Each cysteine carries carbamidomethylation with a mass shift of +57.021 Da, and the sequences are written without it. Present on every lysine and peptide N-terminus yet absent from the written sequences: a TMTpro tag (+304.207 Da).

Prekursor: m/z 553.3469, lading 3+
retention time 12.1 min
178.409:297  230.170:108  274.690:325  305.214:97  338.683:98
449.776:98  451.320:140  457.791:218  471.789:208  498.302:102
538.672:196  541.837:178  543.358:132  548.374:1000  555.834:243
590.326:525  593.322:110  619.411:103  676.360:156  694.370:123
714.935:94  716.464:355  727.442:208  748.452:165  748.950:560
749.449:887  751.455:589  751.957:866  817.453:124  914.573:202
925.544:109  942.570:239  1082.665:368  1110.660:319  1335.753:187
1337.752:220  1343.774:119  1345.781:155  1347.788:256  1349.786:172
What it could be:
* RVPSPTPAPK: confident, 99%
Precursor mass error: +1.0 ppm
Share of listed intensity explained: 38%
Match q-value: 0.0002
Protein match: Serine/arginine repetitive matrix protein 2 (SRRM2, Q9UQ35)
Protein positions: 2578-2587
Species: Homo sapiens
Precursor neutral mass: 1657.019 Da
Residues whose order the peaks leave open: R1-T6
Identified fragments: y2^2 = 274.69, whole tag = 305.21, y1 = 451.32, b6^2 = 471.79, b2-NH3 = 543.36, y2 = 548.37, b8^2 = 555.83, y3 = 619.41, y4 = 716.46, b4-NH3 = 727.44, a6 = 914.57, b6-NH3 = 925.54, b6 = 942.57, a8 = 1082.67, b8 = 1110.66

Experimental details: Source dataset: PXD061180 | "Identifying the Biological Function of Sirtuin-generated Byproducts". Sample origin: Homo sapiens. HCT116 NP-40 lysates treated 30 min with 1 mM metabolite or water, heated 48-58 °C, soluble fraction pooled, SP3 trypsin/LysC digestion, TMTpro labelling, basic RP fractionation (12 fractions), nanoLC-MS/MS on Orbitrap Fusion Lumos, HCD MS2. Recorded for this sample: strain: HCT116; material: cell lysate; extract: soluble fraction after 48-58 °C heat gradient; multiplexed treatments: water control, O-acetyl-ADP-ribose, ADP-ribose, nicotinamide, NAD, AMP (1 mM each). Protease for the digest: trypsin. MS2 spectra: HCD, acquired on Orbitrap Fusion Lumos.